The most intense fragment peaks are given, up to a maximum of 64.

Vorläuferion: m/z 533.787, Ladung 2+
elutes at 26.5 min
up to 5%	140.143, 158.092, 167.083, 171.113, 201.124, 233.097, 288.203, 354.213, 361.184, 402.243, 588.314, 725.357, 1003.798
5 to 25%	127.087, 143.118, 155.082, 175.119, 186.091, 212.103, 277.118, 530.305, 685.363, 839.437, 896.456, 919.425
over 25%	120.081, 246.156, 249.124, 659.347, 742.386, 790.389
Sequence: GLGPGPNLDAR, 99%
Explained intensity: 35% | Backbone bonds with an ion: 8 of 10 | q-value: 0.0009 | Protein match: Decreased expression in renal and prostate cancer protein (DERPC, P0CG12) | Location: 242-252 | Taxon: Homo sapiens | Order taken from the database: G1-L2, N7-L8
Identified fragments: y1 (175.12), y2 (246.16), y3 (361.18), y5 (588.31), y6 (685.36), y7 (742.39), y8 (839.44), y9 (896.46), b2 (171.11), y1-NH3 (158.09), y7-NH3 (725.36), a2 (143.12), int(GPG) (212.10)

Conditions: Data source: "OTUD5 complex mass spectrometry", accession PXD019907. The analysed material came from Homo sapiens. Nuclear extracts of stable Flag-OTUD5 Hep3B cells; anti-Flag M2 bead immunoprecipitation; LC-MS/MS on Q Exactive HF (75 min gradient). The sample: strain: Hep3B; material: nuclear extract; genotype: stable Flag-OTUD5 overexpression; treatment: bait: Flag-OTUD5; medium: DMEM with 10% FBS; extract: anti-Flag M2 immunoprecipitation. Protein cleavage by trypsin. Fragmentation by HCD; spectra measured on Q Exactive HF.